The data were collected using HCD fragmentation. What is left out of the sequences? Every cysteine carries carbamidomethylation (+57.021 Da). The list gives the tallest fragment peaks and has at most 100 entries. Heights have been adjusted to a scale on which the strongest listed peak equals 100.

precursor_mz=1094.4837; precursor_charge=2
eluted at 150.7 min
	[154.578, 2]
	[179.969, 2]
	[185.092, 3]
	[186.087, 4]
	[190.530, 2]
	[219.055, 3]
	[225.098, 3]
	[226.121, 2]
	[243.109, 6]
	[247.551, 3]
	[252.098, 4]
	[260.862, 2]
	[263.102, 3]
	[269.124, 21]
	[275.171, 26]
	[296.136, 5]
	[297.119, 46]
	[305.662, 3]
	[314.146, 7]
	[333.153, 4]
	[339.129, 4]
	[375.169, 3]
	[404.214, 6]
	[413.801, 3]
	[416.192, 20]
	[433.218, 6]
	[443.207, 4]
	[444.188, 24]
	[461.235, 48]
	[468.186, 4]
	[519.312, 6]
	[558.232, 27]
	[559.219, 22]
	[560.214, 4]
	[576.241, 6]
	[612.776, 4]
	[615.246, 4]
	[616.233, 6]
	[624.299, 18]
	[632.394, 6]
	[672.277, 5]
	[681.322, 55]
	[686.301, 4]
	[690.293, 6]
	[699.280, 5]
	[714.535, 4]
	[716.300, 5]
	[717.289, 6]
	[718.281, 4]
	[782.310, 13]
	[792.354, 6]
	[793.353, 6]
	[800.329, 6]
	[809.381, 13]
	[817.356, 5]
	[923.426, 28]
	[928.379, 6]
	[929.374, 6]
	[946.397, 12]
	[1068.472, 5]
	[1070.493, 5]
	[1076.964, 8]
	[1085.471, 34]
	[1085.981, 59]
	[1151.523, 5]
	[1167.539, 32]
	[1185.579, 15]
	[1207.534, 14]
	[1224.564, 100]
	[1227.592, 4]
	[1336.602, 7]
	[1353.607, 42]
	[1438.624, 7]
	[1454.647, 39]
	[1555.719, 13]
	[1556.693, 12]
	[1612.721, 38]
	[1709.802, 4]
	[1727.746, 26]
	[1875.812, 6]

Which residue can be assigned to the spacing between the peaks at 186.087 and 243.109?
Observed difference: 57.022. Matching residue: glycine (G). Residue mass: 57.021.

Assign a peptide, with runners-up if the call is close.
1. QGGAFDGTTEGPFNQGYGEGAK	99%

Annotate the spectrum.
y12 1224.564
parent-NH3^2 1085.981
y7 681.322
y5 461.235
b4-NH3 297.119
y13 1353.607
y14 1454.647
y16 1612.721
parent-H2O^2 1085.471
y11 1167.539
y9 923.426
b6-H2O 558.232
y3 275.171
b17 1727.746
b5-NH3 444.188
b6-NH3 559.219
int(GPFN) 416.192
y6 624.299
y12-NH3 1207.534
y8 809.381
y15 1555.719
b10-H2O 946.397
b4 314.146
y8-NH3 792.354
y8-NH3 13C 793.353
b8-NH3 717.289
b7-NH3 616.233
b3 243.109
y4 404.214
b6 576.241
y10 1070.493
b9-H2O 817.356
b8-H2O 716.300
b4-H2O 296.136
b7-H2O 615.246
b2 186.087
b5-H2O 443.207
int(FD) 263.102
b3-H2O 225.098

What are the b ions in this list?
b2, b3, b4, b6 and b17.

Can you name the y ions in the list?
y3, y4, y5, y6, y7, y8, y9, y10, y11, y12, y13, y14, y15 and y16.

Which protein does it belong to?
EH domain-containing protein 4 (EHD4, Q9H223), residues 413 to 434.